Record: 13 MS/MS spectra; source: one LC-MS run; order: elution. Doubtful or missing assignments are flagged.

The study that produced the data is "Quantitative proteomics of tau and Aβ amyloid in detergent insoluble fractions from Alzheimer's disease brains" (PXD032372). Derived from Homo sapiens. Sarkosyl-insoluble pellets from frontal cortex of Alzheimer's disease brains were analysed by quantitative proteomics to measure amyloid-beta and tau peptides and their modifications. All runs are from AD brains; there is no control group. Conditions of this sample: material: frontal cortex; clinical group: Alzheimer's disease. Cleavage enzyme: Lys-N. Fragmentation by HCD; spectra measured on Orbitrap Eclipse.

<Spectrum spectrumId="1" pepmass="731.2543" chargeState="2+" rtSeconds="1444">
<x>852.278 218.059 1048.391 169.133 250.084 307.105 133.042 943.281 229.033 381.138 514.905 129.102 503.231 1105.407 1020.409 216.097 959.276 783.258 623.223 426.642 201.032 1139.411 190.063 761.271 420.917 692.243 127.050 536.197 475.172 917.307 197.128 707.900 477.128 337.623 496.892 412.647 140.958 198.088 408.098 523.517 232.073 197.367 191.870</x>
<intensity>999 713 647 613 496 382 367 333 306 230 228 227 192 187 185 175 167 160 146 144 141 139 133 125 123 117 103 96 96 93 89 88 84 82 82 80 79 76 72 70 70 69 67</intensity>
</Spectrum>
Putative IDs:
  KSC[Carbamidomethyl]C[Carbamidomethyl]SC[Carbamidomethyl]C[Carbamidomethyl]PVGC[Carbamidomethyl]S: 90%
PTMs: carbamidomethylation on C3, carbamidomethylation on C4, carbamidomethylation on C6, carbamidomethylation on C7 and carbamidomethylation on C11
Error: -2.4 ppm
Share of listed intensity explained: 14%
Protein match: Metallothionein-1F (MT1F, P04733)
Protein's organism: Homo sapiens
Explained peaks: {"536.20": "b4", "623.22": "b5", "783.26": "b6", "943.28": "b7", "1139.41": "b9", "133.04": "imm. C(cam)"}

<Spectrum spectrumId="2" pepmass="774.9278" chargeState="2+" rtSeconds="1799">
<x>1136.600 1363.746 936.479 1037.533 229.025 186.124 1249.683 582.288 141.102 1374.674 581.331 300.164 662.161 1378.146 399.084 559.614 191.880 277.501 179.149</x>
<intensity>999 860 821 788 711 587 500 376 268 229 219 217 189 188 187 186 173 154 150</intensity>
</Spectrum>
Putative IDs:
  KGNVIC[Carbamidomethyl]LGKEVFKG: 35%
  GKNIYRKQSGSPTL: 20%
Another sequence also explains some of the peaks.
Explained peaks (best match): {"1037.53": "y9", "1249.68": "y11", "1363.75": "y12", "186.12": "b2", "300.16": "b3"}

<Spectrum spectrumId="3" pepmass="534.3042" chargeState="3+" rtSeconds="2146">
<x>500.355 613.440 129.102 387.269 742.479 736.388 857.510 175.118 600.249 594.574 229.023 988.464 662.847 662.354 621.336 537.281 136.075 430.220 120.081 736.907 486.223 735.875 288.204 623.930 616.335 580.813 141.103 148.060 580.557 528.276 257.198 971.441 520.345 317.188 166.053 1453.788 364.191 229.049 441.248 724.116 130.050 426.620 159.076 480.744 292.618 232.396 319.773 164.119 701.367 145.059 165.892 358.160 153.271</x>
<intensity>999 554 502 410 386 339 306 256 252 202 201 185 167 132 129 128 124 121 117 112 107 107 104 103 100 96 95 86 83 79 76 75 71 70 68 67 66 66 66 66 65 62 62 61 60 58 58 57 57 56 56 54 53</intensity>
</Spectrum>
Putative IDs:
  KKTSGNQDEILVIR: 99%
PTMs: none
Error: -2.3 ppm
Share of listed intensity explained: 56%
Protein match: Dynamin-1 (DNM1, Q05193)
Protein's organism: Homo sapiens
Explained peaks: {"175.12": "y1", "288.20": "y2", "387.27": "y3", "500.36": "y4", "613.44": "y5", "742.48": "y6", "857.51": "y7", "736.91": "y13++", "257.20": "b2", "129.10": "b2++", "616.34": "b6", "430.22": "b8++", "988.46": "b9", "364.19": "b7-NH3++", "971.44": "b9-NH3", "486.22": "b9-NH3++", "145.06": "internal-SG", "358.16": "internal-DEI"}

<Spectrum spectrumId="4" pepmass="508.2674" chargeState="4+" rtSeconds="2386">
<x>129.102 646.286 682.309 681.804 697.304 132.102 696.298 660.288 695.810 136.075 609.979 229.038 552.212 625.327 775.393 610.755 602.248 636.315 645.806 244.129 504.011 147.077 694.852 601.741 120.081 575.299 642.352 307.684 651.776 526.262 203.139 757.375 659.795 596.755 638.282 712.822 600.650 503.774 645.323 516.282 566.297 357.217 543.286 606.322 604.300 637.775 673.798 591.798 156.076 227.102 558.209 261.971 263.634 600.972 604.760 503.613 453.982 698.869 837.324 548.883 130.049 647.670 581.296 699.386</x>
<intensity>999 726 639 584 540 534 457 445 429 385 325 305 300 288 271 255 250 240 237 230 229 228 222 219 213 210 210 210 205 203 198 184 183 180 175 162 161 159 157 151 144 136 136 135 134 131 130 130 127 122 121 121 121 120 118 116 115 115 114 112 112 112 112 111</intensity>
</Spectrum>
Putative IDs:
  KREEVVEEGAKEARSELA: 90%
PTMs: none
Error: -1.7 ppm
Share of listed intensity explained: 20%
Protein match: Microtubule-associated protein 1A (MAP1A, P78559)
Protein's organism: Homo sapiens
Explained peaks: {"203.14": "y2", "775.39": "y7", "516.28": "y10++", "645.32": "y12++", "694.85": "y13++", "543.29": "b4", "642.35": "b5", "609.98": "b16+++", "647.67": "b17+++", "757.38": "y7-H2O", "636.32": "y12-H2O++", "526.26": "b4-NH3", "263.63": "b4-NH3++", "625.33": "b5-NH3", "504.01": "prec-NH3++++"}

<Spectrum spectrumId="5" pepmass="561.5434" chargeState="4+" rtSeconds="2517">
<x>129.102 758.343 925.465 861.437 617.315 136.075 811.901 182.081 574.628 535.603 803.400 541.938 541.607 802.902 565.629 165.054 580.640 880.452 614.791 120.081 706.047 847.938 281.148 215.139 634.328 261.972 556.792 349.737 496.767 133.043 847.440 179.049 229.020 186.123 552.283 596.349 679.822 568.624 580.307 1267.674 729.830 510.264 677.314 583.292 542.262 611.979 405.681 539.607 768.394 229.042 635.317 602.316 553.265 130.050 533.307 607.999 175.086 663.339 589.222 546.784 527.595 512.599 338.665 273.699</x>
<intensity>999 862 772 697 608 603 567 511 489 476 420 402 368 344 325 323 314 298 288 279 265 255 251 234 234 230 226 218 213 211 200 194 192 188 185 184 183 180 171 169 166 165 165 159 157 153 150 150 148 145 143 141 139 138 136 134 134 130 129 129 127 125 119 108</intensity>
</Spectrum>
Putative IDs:
  KC[Carbamidomethyl]GSKDNIKHVPGGGSVQIVY: 90%
PTMs: carbamidomethylation on C2
Error: -3.7 ppm
Share of listed intensity explained: 40%
Protein match: Microtubule-associated protein tau (MAPT, P10636)
Protein's organism: Homo sapiens
Explained peaks: {"182.08": "y1", "281.15": "y2", "1267.67": "b11", "634.33": "b11++", "768.39": "b15++", "512.60": "b15+++", "811.90": "b16++", "541.61": "b16+++", "861.44": "b17++", "574.63": "b17+++", "925.47": "b18++", "617.32": "b18+++", "802.90": "b16-H2O++", "803.40": "b16-NH3++", "133.04": "imm. C(cam)", "136.08": "imm. Y", "541.94": "b16+++ iso1"}

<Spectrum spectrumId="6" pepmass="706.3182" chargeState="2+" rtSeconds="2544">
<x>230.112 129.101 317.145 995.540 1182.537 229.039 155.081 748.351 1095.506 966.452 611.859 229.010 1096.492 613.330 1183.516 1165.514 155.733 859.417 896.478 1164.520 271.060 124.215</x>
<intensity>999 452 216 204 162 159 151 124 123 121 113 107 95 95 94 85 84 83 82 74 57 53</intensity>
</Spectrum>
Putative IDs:
  KDSGSSSVFAESPGG: 90%
PTMs: none
Error: -3.2 ppm
Share of listed intensity explained: 55%
Protein match: SRC kinase signaling inhibitor 1 (SRCIN1, Q9C0H9)
Protein's organism: Homo sapiens
Explained peaks: {"230.11": "y3", "317.15": "y4", "748.35": "b8", "966.45": "b10", "1095.51": "b11", "1182.54": "b12", "1164.52": "b12-H2O", "1165.51": "b12-NH3", "155.08": "internal-PG"}

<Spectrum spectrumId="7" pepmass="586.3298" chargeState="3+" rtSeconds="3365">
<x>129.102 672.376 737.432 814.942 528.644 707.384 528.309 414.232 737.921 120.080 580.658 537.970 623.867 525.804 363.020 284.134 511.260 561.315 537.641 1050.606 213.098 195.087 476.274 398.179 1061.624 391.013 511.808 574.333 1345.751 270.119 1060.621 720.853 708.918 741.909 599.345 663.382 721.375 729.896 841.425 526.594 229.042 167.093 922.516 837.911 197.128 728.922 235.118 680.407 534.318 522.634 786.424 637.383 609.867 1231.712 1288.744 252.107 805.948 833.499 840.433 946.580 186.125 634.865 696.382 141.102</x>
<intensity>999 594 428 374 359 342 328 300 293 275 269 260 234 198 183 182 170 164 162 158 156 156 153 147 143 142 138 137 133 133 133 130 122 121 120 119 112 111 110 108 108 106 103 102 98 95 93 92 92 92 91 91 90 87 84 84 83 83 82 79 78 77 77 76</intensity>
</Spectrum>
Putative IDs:
  KGLDPARVNVPVIGGHAG: 99%
PTMs: none
Error: -3.9 ppm
Share of listed intensity explained: 47%
Protein match: Malate dehydrogenase, mitochondrial (MDH2, P40926)
Protein's organism: Homo sapiens
Explained peaks: {"284.13": "y3", "398.18": "y5", "511.26": "y6", "707.38": "y8", "672.38": "y14++", "729.90": "y15++", "786.42": "y16++", "814.94": "y17++", "186.13": "b2", "414.23": "b4", "476.27": "b9++", "1050.61": "b10", "525.80": "b10++", "574.33": "b11++", "623.87": "b12++", "680.41": "b13++", "708.92": "b14++", "737.43": "b15++", "805.95": "b16++", "721.38": "y15-NH3++", "141.10": "b3-H2O++", "728.92": "b15-NH3++", "580.66": "prec-NH3+++", "167.09": "internal-GH-CO", "195.09": "internal-GH", "197.13": "internal-VP", "252.11": "internal-GGH", "561.32": "internal-PVIGGH"}

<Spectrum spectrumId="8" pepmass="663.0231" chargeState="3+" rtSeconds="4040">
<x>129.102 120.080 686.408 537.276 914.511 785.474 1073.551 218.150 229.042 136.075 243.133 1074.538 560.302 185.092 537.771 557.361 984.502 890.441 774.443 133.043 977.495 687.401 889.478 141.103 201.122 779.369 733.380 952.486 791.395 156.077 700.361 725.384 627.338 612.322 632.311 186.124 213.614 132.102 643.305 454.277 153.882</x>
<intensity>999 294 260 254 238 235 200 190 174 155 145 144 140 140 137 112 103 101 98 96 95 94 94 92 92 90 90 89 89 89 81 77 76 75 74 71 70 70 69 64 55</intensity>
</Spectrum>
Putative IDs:
  KTITLEVEPSDTIENVKA: 90%
PTMs: none
Error: -2.3 ppm
Share of listed intensity explained: 32%
Explained peaks: {"218.15": "y2", "560.30": "y5", "774.44": "y7", "889.48": "y8", "1073.55": "y10", "537.28": "y10++", "557.36": "b5", "686.41": "b6", "785.47": "b7", "914.51": "b8", "201.12": "y2-NH3"}

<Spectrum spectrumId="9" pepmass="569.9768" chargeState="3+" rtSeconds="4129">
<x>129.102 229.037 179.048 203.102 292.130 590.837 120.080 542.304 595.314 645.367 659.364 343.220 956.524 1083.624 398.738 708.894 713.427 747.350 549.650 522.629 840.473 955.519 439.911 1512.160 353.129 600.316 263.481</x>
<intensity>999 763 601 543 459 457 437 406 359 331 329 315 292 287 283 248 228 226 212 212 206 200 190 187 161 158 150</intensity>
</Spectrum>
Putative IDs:
  KDSLADRALLPHVLC[Carbamidomethyl]: 90%
PTMs: carbamidomethylation on C15
Error: -3.0 ppm
Share of listed intensity explained: 30%
Protein match: Heterogeneous nuclear ribonucleoprotein U-like protein 2 (HNRNPUL2, Q1KMD3)
Protein's organism: Homo sapiens
Explained peaks: {"179.05": "y1", "292.13": "y2", "1083.62": "b10", "542.30": "b10++", "590.84": "b11++", "659.36": "b12++", "708.89": "b13++"}

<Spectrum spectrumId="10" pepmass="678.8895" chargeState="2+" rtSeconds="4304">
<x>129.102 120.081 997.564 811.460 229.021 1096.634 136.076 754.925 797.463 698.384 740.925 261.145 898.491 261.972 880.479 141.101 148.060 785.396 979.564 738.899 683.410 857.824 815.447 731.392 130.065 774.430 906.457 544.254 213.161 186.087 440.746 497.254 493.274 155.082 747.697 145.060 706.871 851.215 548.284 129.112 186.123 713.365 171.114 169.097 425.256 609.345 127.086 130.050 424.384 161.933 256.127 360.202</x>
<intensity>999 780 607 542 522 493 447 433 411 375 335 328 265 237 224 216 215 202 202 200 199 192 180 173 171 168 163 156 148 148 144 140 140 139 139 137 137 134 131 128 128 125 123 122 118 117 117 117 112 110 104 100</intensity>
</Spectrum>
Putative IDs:
  KAALEAVGGTVVLE: 90%
PTMs: none
Error: -1.2 ppm
Share of listed intensity explained: 26%
Protein match: Large ribosomal subunit protein bL12m (MRPL12, P52815)
Protein's organism: Homo sapiens
Explained peaks: {"148.06": "y1", "261.15": "y2", "683.41": "b7", "797.46": "b9", "898.49": "b10", "997.56": "b11", "1096.63": "b12", "130.05": "y1-H2O", "880.48": "b10-H2O", "440.75": "b10-H2O++", "979.56": "b11-H2O"}

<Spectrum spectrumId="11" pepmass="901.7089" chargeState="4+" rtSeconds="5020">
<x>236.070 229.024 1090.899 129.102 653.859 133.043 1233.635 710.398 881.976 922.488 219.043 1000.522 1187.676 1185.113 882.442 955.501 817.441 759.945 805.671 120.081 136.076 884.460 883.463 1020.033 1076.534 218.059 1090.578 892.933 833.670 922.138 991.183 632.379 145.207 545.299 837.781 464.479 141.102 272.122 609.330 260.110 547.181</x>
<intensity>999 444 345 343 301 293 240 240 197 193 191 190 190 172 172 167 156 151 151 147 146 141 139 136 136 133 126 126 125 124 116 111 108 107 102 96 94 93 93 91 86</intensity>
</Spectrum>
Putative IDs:
  KLGIQTDDKGHIIVDEFQNTNVKGIYAVGDVC[Carbamidomethyl]G: 90%
PTMs: carbamidomethylation on C32
Error: +0.7 ppm
Share of listed intensity explained: 48%
Protein match: Glutathione reductase, mitochondrial (GSR, P00390)
Protein's organism: Homo sapiens
Explained peaks: {"236.07": "y2", "653.86": "b12++", "710.40": "b13++", "759.95": "b14++", "817.44": "b15++", "545.30": "b15+++", "881.98": "b16++", "955.50": "b17++", "1233.64": "b22++", "884.46": "b24+++", "1090.58": "b30+++", "218.06": "y2-H2O", "141.10": "b3-H2O++", "272.12": "internal-VGD", "120.08": "imm. F", "133.04": "imm. C(cam)", "136.08": "imm. Y"}

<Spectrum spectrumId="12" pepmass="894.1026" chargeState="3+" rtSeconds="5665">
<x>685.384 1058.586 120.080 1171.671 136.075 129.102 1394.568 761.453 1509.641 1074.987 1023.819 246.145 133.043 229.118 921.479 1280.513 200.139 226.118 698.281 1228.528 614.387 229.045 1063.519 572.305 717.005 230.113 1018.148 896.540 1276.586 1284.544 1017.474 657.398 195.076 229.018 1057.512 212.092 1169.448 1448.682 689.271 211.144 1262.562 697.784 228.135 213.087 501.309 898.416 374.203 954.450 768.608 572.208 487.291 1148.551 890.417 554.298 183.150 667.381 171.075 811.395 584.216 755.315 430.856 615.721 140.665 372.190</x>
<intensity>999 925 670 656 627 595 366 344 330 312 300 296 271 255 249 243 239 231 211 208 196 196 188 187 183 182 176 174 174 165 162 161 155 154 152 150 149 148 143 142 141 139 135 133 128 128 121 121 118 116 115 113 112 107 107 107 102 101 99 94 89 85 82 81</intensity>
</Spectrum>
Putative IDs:
  KAGDTVIPLYIPQC[Carbamidomethyl]GEC[Carbamidomethyl]KFC[Carbamidomethyl]LNP: 90%
PTMs: carbamidomethylation on C14, carbamidomethylation on C17 and carbamidomethylation on C20
Error: +0.0 ppm
Share of listed intensity explained: 51%
Protein match: Alcohol dehydrogenase class-3 (ADH5, P11766)
Protein's organism: Homo sapiens
Explained peaks: {"230.11": "y2", "1509.64": "y12", "755.32": "y12++", "1276.59": "y22++", "200.14": "b2", "372.19": "b4", "572.31": "b6", "685.38": "b7", "1058.59": "b10", "1171.67": "b11", "213.09": "y2-NH3", "1394.57": "y11-H2O", "697.78": "y11-H2O++", "698.28": "y11-NH3++", "120.08": "b3-H2O++", "554.30": "b6-H2O", "667.38": "b7-H2O", "183.15": "internal-IP-CO", "211.14": "internal-IP", "226.12": "internal-PQ", "228.14": "internal-LN", "487.29": "internal-IPLY", "572.21": "internal-PQC[Carbamidomethyl]GE", "133.04": "imm. C(cam)", "136.08": "imm. Y"}

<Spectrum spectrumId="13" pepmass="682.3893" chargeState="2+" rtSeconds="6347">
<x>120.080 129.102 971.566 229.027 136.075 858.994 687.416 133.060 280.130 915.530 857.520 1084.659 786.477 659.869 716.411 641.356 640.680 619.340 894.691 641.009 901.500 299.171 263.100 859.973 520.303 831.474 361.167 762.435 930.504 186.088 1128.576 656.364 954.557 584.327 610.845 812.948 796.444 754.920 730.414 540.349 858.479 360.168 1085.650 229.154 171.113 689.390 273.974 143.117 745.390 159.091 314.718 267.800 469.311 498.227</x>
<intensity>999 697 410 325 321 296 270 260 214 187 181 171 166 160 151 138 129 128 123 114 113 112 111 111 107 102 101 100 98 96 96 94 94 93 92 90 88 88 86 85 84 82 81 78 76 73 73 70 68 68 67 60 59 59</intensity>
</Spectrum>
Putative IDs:
  KLNLAFVANLFN: 99%
PTMs: none
Error: -1.4 ppm
Share of listed intensity explained: 36%
Explained peaks: {"133.06": "y1", "280.13": "y2", "469.31": "b4", "540.35": "b5", "687.42": "b6", "786.48": "b7", "857.52": "b8", "971.57": "b9", "1084.66": "b10", "263.10": "y2-NH3", "299.17": "internal-NLA", "120.08": "imm. F"}